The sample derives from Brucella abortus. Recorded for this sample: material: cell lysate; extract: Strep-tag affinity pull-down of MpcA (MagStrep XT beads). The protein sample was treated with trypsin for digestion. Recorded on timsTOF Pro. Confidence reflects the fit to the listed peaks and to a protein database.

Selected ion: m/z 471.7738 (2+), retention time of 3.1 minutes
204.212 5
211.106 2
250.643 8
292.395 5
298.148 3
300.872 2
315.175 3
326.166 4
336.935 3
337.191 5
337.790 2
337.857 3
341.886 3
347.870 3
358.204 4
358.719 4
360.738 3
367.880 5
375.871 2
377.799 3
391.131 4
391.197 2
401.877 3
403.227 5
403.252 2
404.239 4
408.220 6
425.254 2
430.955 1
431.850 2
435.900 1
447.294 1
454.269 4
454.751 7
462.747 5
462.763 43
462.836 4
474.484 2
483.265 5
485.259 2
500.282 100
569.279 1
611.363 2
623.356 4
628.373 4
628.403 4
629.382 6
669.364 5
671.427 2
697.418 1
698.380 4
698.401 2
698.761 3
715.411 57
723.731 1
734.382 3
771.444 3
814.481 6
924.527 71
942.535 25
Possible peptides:
  QVSKPVER (99%)
Intensity explained: 56% | Bond coverage: 5 of 7 | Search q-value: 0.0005 | Protein: Peptide deformylase (def-2, Q576S9) | Position in protein: 28-35
Assigned peaks: 211.11 is b2-NH3, 250.64 is y4(2+), 326.17 is int. PVE, 358.20 is y6(2+), 403.23 is y3, 425.25 is b4-H2O, 462.76 is prec-H2O(2+), 483.27 is y4-NH3, 500.28 is y4, 611.36 is y5-NH3, 628.37 is y5, 698.38 is y6-NH3, 715.41 is y6, 814.48 is y7, 942.54 is prec